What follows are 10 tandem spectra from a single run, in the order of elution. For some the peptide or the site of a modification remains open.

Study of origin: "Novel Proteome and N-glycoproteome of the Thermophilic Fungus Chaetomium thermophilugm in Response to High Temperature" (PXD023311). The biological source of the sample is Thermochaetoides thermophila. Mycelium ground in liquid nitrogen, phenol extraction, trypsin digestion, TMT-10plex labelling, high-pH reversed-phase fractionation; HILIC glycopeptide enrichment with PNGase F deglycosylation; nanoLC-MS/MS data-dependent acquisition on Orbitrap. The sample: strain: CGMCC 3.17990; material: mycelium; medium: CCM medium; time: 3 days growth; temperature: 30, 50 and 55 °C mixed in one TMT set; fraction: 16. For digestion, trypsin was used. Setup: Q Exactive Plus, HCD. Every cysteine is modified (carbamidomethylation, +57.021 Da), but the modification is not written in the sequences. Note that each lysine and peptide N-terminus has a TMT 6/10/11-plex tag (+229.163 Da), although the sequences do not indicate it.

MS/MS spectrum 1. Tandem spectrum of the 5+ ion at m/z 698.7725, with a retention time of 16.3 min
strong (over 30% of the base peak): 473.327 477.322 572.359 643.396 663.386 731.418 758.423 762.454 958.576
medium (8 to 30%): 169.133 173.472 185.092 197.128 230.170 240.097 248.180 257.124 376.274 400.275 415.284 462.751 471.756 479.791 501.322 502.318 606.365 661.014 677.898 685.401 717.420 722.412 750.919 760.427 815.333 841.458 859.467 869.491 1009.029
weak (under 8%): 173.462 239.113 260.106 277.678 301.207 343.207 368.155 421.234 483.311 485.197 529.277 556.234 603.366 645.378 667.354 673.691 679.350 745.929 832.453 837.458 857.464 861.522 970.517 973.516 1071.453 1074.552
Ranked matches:
1. AVTAADTTSGKPN[Deamidated]GSQAMQQQPVVGETK [0.95]
Formula: C139[13C]12H252N37[15N]3O51S
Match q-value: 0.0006
Protein's organism: Chaetomium thermophilum
Order not shown by the fragments: T8-K11, P12-N13, G14-Q16
Fragment assignments:
- 376.274: y1 +K
- 477.322: y2 +T
- 606.365: y3 +E
- 663.386: y4 +G
- 762.454: y5 +V
- 861.522: y6 +V
- 958.576: y7 +P
- 479.791: y7 2+
- 301.207: b1 +A
- 400.275: b2 +V
- 501.322: b3 +T
- 572.359: b4 +A
- 643.396: b5 +A
- 758.423: b6 +D
- 859.467: b7 +T
- 731.418: b11 2+
- 837.458: b13 2+ +PN[Deamidated]
- 973.516: b16 2+ +GSQ
- 1009.029: b17 2+ +A
- 1074.552: b18 2+ +M
- 645.378: y4-H2O
- 483.311: b3-H2O
- 841.458: b7-H2O
- 722.412: b11-H2O 2+
- 473.327: a3
- 169.133: int PV-CO
- 197.128: int PV
- 257.124: int QQ
- 260.106: int MQ
- 415.284: int GK
- 485.197: int PN[Deamidated]GSQ
- 502.318: int SGK
- 556.234: int PN[Deamidated]GSQA
- 603.366: int TSGK
- 230.170: tag ion

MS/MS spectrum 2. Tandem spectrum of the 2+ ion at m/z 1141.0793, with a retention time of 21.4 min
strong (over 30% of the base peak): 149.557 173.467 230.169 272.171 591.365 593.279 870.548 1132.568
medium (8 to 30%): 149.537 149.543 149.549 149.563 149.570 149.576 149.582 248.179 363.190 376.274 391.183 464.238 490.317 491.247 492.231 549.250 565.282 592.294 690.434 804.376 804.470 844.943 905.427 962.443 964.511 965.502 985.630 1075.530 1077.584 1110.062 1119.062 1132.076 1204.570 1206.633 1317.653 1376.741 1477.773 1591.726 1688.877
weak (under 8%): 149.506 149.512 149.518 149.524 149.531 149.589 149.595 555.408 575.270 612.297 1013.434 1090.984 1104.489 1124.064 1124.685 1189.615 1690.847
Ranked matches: unassigned

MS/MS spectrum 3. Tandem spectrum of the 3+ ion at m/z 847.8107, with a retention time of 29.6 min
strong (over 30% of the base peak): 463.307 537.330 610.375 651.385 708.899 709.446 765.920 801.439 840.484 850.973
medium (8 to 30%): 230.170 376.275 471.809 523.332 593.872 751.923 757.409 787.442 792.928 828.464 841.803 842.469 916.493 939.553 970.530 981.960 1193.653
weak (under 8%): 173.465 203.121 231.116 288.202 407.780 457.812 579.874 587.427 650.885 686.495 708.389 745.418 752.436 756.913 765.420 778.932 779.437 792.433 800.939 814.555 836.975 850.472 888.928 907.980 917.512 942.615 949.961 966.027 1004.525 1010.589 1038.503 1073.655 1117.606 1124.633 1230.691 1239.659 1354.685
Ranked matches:
1. KVQQMIDDNAVMVFSK with an M+1 precursor [0.99]
Formula: C104[13C]12H193N24[15N]3O31S2
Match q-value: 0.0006
Protein's organism: Chaetomium thermophilum
Order not shown by the fragments: none
Fragment assignments:
- 376.275: y1 +K
- 463.307: y2 +S
- 610.375: y3 +F
- 709.446: y4 +V
- 840.484: y5 +M
- 939.553: y6 +V
- 1010.589: y7 +A
- 1124.633: y8 +N
- 1239.659: y9 +D
- 1354.685: y10 +D
- 587.427: b1 +K
- 686.495: b2 +V
- 814.555: b3 +Q
- 407.780: b3 2+
- 942.615: b4 +Q
- 471.809: b4 2+
- 1073.655: b5 +M
- 537.330: b5 2+
- 593.872: b6 2+ +I
- 651.385: b7 2+ +D
- 708.899: b8 2+ +D
- 765.920: b9 2+ +N
- 801.439: b10 2+ +A
- 850.973: b11 2+ +V
- 916.493: b12 2+ +M
- 966.027: b13 2+ +V
- 756.913: b9-H2O 2+
- 757.409: b9-NH3 2+
- 792.433: b10-H2O 2+
- 792.928: b10-NH3 2+
- 907.980: b12-NH3 2+
- 841.803: parent-NH3 3+
- 203.121: int VM-CO
- 231.116: int VM
- 230.170: tag ion

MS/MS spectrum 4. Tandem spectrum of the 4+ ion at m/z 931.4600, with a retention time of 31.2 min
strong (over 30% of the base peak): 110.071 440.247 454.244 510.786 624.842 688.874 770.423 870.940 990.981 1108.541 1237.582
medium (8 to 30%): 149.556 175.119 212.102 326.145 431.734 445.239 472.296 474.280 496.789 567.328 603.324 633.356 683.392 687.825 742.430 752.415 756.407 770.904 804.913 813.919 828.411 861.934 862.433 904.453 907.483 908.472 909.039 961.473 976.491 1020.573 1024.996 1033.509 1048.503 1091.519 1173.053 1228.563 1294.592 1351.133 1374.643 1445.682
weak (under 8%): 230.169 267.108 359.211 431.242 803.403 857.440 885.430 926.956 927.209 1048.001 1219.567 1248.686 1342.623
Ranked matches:
1. EIPNSHILDQYSNPNNPLAHEFGTAEEIWR with an M+2 precursor [0.99]
Formula: C163[13C]4H247N44[15N]O52
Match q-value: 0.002
Protein's organism: Chaetomium thermophilum
Order not shown by the fragments: P3-N4, P14-N15, P17-L18, A25-E26, I28-W29
Fragment assignments:
- 175.119: y1 +R
- 474.280: y3 +IW
- 603.324: y4 +E
- 803.403: y6 +AE
- 904.453: y7 +T
- 961.473: y8 +G
- 1108.541: y9 +F
- 1237.582: y10 +E
- 1374.643: y11 +H
- 687.825: y11 2+
- 1445.682: y12 +A
- 828.411: y14 2+ +PL
- 885.430: y15 2+ +N
- 990.981: y17 2+ +PN
- 1048.001: y18 2+ +N
- 1091.519: y19 2+ +S
- 1173.053: y20 2+ +Y
- 1294.592: y22 2+ +DQ
- 1351.133: y23 2+ +L
- 359.211: b1 +E
- 472.296: b2 +I
- 683.392: b4 +PN
- 770.423: b5 +S
- 907.483: b6 +H
- 454.244: b6 2+
- 1020.573: b7 +I
- 510.786: b7 2+
- 567.328: b8 2+ +L
- 1248.686: b9 +D
- 624.842: b9 2+
- 688.874: b10 2+ +Q
- 813.919: b12 2+ +YS
- 870.940: b13 2+ +N
- 976.491: b15 2+ +PN
- 1033.509: b16 2+ +N
- 1219.567: y10-H2O
- 1228.563: y21-NH3 2+
- 1342.623: y23-NH3 2+
- 752.415: b5-H2O
- 445.239: b6-H2O 2+
- 804.913: b12-H2O 2+
- 861.934: b13-H2O 2+
- 862.433: b13-NH3 2+
- 1024.996: b16-NH3 2+
- 742.430: a5
- 212.102: int PN
- 267.108: int HE
- 326.145: int NPN
- 110.071: imm(H)
- 230.169: tag ion
- 1048.503: y18 2+ M+1

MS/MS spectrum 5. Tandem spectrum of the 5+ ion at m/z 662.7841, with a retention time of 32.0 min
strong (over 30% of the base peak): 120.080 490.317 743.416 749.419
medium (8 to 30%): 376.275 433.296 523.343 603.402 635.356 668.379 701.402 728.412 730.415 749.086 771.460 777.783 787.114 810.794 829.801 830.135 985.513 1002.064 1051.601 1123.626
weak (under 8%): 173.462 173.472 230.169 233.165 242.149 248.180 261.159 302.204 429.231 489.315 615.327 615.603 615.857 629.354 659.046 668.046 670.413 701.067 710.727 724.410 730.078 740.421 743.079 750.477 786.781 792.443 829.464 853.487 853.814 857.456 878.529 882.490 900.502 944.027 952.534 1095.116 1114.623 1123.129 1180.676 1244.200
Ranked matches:
1. EKEEEKPSATSVVSGLAGAFLGGK with an M+2 precursor [0.99]
Formula: C136[13C]16H251N31[15N]4O45
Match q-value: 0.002
Protein's organism: Chaetomium thermophilum
Order not shown by the fragments: E1-S11
Fragment assignments:
- 376.275: y1 +K
- 433.296: y2 +G
- 490.317: y3 +G
- 603.402: y4 +L
- 302.204: y4 2+
- 750.477: y5 +F
- 878.529: y7 +GA
- 952.534: b11 2+
- 635.356: b11 3+
- 1002.064: b12 2+ +V
- 668.379: b12 3+
- 1051.601: b13 2+ +V
- 701.402: b13 3+
- 1095.116: b14 2+ +S
- 730.415: b14 3+
- 1123.626: b15 2+ +G
- 749.419: b15 3+
- 787.114: b16 3+ +L
- 810.794: b17 3+ +A
- 1244.200: b18 2+ +G
- 829.801: b18 3+
- 853.487: b19 3+ +A
- 900.502: b10-NH3 2+
- 1114.623: b15-H2O 2+
- 233.165: int FL-CO
- 242.149: int GLA
- 261.159: int FL
- 120.080: imm(F)
- 230.169: tag ion
- 830.135: b18 3+ M+1
- 853.814: b19 3+ M+1

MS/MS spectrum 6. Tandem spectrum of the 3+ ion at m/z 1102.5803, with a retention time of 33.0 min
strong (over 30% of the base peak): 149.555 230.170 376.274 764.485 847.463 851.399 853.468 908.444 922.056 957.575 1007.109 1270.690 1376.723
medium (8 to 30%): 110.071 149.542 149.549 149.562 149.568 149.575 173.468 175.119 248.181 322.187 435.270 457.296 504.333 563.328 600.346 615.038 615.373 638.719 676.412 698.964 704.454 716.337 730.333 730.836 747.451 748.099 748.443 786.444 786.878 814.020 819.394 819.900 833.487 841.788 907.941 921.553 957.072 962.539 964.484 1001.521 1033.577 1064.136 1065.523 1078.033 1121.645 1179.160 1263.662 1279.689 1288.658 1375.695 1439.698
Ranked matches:
1. INPYM[Oxidation]SNPCHIELILTEAEETVQK with an M+2 precursor [0.90]
Formula: C139[13C]8H237N33[15N]2O46S2
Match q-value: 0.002
Protein's organism: Chaetomium thermophilum
Order not shown by the fragments: I1-N2, Y4-N7, P8-H10, T16-E17, T21-V22
Fragment assignments:
- 376.274: y1 +K
- 504.333: y2 +Q
- 704.454: y4 +TV
- 833.487: y5 +E
- 962.539: y6 +E
- 1033.577: y7 +A
- 1263.662: y9 +TE
- 1376.723: y10 +L
- 1375.695: y21 2+
- 457.296: b2 +IN
- 1065.523: b7
- 730.333: b10 2+ +PCH
- 786.878: b11 2+ +I
- 851.399: b12 2+ +E
- 907.941: b13 2+ +L
- 964.484: b14 2+ +I
- 1001.521: b7-CH4SO
- 110.071: imm(H)
- 230.170: tag ion
- 730.836: b10 2+ M+1
- 908.444: b13 2+ M+1

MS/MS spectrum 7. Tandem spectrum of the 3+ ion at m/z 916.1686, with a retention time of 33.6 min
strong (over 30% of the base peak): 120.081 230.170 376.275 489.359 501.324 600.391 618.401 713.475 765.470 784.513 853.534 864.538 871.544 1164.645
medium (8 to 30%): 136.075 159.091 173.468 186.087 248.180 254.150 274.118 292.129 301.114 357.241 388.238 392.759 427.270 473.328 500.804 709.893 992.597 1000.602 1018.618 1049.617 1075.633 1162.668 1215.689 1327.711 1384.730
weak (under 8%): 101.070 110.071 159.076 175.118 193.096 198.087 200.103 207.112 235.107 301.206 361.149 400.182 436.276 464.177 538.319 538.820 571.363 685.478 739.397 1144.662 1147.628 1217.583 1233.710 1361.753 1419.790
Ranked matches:
1. ASIVLASFGSAQGYN[Deamidated]GQVFEIK with an M+1 precursor [0.90]
Formula: C120[13C]8H199N27[15N]2O37
Protein's organism: Chaetomium thermophilum
Order not shown by the fragments: none
Fragment assignments:
- 376.275: y1 +K
- 489.359: y2 +I
- 618.401: y3 +E
- 765.470: y4 +F
- 864.538: y5 +V
- 992.597: y6 +Q
- 1049.617: y7 +G
- 1164.645: y8 +N[Deamidated]
- 1327.711: y9 +Y
- 1384.730: y10 +G
- 301.206: b1 +A
- 388.238: b2 +S
- 501.324: b3 +I
- 600.391: b4 +V
- 713.475: b5 +L
- 784.513: b6 +A
- 871.544: b7 +S
- 1018.618: b8 +F
- 1075.633: b9 +G
- 1162.668: b10 +S
- 1233.710: b11 +A
- 1361.753: b12 +Q
- 1147.628: y8-NH3
- 853.534: b7-H2O
- 1000.602: b8-H2O
- 1144.662: b10-H2O
- 1215.689: b11-H2O
- 473.328: a3
- 685.478: a5
- 159.076: int AS
- 186.087: int QG
- 200.103: int AQ
- 207.112: int SF-CO
- 235.107: int SF
- 274.118: int SFG-H2O
- 292.129: int SFG
- 301.114: int N[Deamidated]GQ
- 400.182: int N[Deamidated]GQV
- 464.177: int QGYN[Deamidated]
- 101.070: imm(Q)
- 120.081: imm(F)
- 136.075: imm(Y)
- 230.170: tag ion

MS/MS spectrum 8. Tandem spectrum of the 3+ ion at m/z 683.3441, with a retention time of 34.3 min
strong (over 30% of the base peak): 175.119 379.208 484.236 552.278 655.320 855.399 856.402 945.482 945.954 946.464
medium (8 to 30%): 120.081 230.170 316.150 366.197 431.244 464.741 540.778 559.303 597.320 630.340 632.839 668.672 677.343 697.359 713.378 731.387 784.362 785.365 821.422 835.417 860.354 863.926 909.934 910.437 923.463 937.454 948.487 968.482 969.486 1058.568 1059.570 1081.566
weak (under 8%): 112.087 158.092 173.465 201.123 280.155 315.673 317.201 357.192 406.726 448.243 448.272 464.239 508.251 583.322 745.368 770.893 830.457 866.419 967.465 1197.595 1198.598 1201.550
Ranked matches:
1. SNQATVDLIAEFEGFR + a sodium ion in place of a proton (+21.982 Da) (site open) [0.90]
Protein's organism: Chaetomium thermophilum
Fragment assignments:
- 175.119: y1 +R
- 379.208: y3 +GF
- 508.251: y4 +E
- 655.320: y5 +F
- 784.362: y6 +E
- 855.399: y7 +A
- 968.482: y8 +I
- 1081.566: y9 +L
- 745.368: y13 2+
- 866.419: y15 2+ +NQ
- 317.201: b1 +S
- 431.244: b2 +N
- 559.303: b3 +Q
- 630.340: b4 +A
- 731.387: b5 +T
- 830.457: b6 +V
- 967.465: b7 +D[Cation:Na]
- 158.092: y1-NH3
- 1201.550: y10-NH3
- 713.378: b5-H2O
- 677.343: parent-H2O 3+
- 112.087: imm(R-NH3)
- 120.081: imm(F)
- 230.170: tag ion

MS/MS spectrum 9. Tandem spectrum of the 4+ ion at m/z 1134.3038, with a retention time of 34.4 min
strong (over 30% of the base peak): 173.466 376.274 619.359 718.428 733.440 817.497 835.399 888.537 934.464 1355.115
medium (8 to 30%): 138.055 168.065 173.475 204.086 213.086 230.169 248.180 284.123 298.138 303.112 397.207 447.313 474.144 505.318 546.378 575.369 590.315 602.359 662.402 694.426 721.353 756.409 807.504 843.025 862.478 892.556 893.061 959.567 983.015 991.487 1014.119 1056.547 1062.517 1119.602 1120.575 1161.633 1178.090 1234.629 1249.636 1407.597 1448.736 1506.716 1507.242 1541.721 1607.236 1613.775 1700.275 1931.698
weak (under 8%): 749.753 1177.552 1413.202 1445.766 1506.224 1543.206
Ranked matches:
1. GATMMNVGADDDVDADELLDQFRPYLM[Oxidation]GQCAAVVNEK with an M+1 precursor [0.90]
Formula: C186[13C]8H308N48[15N]2O66S4
Protein's organism: Chaetomium thermophilum
Order not shown by the fragments: G1-M4, V13-R23, P24-L26, M27-Q29
Fragment assignments:
- 376.274: y1 +K
- 505.318: y2 +E
- 619.359: y3 +N
- 718.428: y4 +V
- 817.497: y5 +V
- 888.537: y6 +A
- 959.567: y7 +A
- 1119.602: y8 +C
- 590.315: b4
- 721.353: b5 +M
- 835.399: b6 +N
- 934.464: b7 +V
- 991.487: b8 +G
- 1062.517: b9 +A
- 1177.552: b10 +D
- 1407.597: b12 +DD
- 1355.115: b23 2+
- 1541.721: b26 2+ +PYL
- 303.112: int CAA
- 230.169: tag ion

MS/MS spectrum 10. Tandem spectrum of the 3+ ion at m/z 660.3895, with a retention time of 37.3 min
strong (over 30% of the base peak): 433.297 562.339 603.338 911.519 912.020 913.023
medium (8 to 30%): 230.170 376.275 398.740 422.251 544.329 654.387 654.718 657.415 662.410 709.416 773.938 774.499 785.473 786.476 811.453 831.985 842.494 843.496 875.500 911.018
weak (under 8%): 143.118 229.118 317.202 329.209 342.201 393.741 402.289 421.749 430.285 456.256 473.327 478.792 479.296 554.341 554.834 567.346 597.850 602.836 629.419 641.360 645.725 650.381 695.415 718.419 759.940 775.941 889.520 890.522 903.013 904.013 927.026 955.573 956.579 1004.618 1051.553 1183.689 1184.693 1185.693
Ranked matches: unknown